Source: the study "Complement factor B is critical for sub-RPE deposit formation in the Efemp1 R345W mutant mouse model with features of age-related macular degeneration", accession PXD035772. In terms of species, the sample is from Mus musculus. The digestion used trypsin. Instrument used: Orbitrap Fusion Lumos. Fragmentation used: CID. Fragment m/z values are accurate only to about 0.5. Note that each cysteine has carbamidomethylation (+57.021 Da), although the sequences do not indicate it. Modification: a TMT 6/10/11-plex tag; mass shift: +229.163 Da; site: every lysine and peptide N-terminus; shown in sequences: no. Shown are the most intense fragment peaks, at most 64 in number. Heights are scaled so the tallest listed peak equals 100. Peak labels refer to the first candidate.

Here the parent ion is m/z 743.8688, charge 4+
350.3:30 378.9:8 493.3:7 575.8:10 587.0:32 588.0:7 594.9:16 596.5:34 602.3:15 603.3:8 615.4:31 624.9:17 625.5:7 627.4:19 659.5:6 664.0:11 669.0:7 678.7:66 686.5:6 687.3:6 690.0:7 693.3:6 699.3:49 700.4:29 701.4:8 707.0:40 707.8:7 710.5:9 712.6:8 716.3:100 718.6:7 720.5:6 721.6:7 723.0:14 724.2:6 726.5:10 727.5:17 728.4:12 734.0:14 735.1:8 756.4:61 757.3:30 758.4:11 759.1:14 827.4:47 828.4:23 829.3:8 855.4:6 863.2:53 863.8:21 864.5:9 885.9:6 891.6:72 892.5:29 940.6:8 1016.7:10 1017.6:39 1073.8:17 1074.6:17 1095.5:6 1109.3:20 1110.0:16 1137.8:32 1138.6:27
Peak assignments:
350.3	y7^2+
378.9	y8^2+
587.0	b10^2+
596.5	y13^2+
602.3	y6
603.3	y6 13C
615.4	b11^2+
624.9	y14^2+
664.0	b12^2+
699.3	y7
700.4	y7 13C
712.6	b13^2+
756.4	y8
757.3	y8 13C
827.4	y9
828.4	y9 13C
863.2	b16^2+
891.6	b17^2+
940.6	y10
1073.8	b21^2+
1109.3	b22^2+
1137.8	b23^2+
Possible sequences: {"QGPSGSSGERGPPGPM(ox)GPPGLAGPPGESGR": "strong, 90%"}
Precursor mass error: +1.7 ppm
Explained intensity: 49%
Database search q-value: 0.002
Protein match: Collagen alpha-1(I) chain (Col1a1, P11087)
Location: 974-1003
Neutral mass: 2971.446 Da